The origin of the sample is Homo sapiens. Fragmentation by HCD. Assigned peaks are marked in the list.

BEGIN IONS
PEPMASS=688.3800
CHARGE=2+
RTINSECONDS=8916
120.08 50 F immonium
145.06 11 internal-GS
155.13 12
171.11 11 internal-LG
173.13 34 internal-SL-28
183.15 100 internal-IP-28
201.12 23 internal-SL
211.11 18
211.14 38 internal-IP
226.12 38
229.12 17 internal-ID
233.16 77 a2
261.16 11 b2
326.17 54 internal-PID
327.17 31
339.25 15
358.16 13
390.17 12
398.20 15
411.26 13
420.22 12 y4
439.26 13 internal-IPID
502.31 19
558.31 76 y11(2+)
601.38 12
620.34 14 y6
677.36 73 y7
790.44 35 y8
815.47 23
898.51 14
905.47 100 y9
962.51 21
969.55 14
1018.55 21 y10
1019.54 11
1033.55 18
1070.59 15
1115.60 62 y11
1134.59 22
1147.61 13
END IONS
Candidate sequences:
- FIPIDLGSLSSAR (confident, 99%)
Modified residues: none | Precursor mass error: -3.8 ppm | Intensity explained: 70% | Backbone bonds with an ion: 7 of 12 | Protein match: Metalloreductase STEAP2 (STEAP2, Q8NFT2) | Order taken from the database: F1-I2, S8-L9, S10-R13